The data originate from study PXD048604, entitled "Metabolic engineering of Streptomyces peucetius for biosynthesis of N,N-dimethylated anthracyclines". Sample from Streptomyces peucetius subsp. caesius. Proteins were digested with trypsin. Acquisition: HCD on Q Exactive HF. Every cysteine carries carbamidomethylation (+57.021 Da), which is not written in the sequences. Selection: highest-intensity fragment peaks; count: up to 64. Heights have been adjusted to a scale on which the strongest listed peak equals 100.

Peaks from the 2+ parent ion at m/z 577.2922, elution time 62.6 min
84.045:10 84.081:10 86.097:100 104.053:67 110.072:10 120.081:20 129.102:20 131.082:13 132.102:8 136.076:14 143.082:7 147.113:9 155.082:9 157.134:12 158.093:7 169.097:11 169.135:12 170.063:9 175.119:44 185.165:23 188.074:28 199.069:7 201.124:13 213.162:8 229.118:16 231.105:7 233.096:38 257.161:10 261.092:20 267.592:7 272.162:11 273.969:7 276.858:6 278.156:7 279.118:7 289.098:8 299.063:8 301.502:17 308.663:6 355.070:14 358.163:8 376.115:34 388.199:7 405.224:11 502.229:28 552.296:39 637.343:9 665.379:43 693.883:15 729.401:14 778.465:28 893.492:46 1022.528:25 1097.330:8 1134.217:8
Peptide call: MEDLLFMVR
Posterior probability: 0.99
Modifications: none; Precursor error: +2.3 ppm; Bonds covered: 7 of 8; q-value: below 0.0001; Measured neutral mass: 1152.570 Da
Interpreted peaks:
84.045 10 E-H2O immonium
84.081 10 ?
86.097 100 L/I immonium
104.053 67 M immonium
110.072 10 ?
120.081 20 F immonium
129.102 20 ?
131.082 13 ?
132.102 8 ?
136.076 14 ?
143.082 7 ?
147.113 9 ?
155.082 9 ?
157.134 12 ?
158.093 7 y1-NH3
169.097 11 ?
169.135 12 ?
170.063 9 ?
175.119 44 y1
185.165 23 ?
188.074 28 ?
199.069 7 ?
201.124 13 DL-CO internal
213.162 8 ?
229.118 16 DL internal
231.105 7 ?
233.096 38 a2
257.161 10 y2-NH3
261.092 20 b2
267.592 7 ?
272.162 11 ?
273.969 7 ?
276.858 6 ?
278.156 7 ?
279.118 7 FM internal
289.098 8 ?
299.063 8 ?
301.502 17 ?
308.663 6 ?
355.070 14 ?
358.163 8 EDL internal
376.115 34 b3
388.199 7 y3-NH3
405.224 11 y3
502.229 28 ?
552.296 39 y4
637.343 9 ?
665.379 43 y5
693.883 15 ?
729.401 14 ?
778.465 28 y6
893.492 46 y7
1022.528 25 y8
1097.330 8 ?
1134.217 8 ?